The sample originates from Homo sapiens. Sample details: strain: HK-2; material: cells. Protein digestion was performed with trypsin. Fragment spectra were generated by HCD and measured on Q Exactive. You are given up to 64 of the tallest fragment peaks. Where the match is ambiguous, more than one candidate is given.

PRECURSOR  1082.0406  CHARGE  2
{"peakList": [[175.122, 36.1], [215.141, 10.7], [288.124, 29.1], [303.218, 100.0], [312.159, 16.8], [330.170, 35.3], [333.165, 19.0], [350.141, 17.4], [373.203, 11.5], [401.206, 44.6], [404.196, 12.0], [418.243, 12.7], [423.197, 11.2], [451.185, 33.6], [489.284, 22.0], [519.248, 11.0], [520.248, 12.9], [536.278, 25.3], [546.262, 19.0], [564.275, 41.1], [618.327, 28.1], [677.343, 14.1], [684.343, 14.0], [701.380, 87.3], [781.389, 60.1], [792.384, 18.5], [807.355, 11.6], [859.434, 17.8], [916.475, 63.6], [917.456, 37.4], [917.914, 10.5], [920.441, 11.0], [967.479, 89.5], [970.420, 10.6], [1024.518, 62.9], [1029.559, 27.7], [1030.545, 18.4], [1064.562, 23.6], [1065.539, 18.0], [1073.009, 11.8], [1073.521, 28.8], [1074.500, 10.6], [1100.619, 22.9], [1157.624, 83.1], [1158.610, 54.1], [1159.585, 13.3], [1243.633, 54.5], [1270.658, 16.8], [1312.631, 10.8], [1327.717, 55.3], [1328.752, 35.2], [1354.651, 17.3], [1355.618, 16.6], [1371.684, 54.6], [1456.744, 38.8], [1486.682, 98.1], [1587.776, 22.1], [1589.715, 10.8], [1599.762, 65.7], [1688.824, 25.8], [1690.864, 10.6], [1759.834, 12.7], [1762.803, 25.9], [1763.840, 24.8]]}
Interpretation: ITDAYLDQYLWYEADKR, 99%
Molecular formula: C100H143N23O31 | Monoisotopic mass: 2162.0320 Da | Error: +16.0 ppm | Protein match: Pre-mRNA-processing-splicing factor 8 (PRPF8, Q6P2Q9) | Position in protein: 917-933 | Organism: Homo sapiens | Residues the ladder does not order: I1-T2, Y9-L10
Fragment matches:
175.122	y1
215.141	b2
288.124	internal TDA
303.218	y2
312.159	b3-H2O
330.170	b3
350.141	internal DAY
401.206	b4
418.243	y3
451.185	internal TDAY
489.284	y4
520.248	internal YLDQ
536.278	a5
546.262	b5-H2O
564.275	b5
618.327	y5
677.343	b6
781.389	y6
792.384	b7
917.456	y14++
920.441	b8
967.479	y7
1073.009	p-H2O++
1073.521	p-NH3++
1243.633	y9
1354.651	y10-NH3
1371.684	y10
1486.682	y11
1599.762	y12
Probable second peptide in the scan: FGQAATMEGIGAIGGTPPAFNR, charge 2, m/z 1082.05; its peaks: b4 404.196, y6 701.380, y9 916.475, y10 1029.559, y12 1157.624, y14 1327.717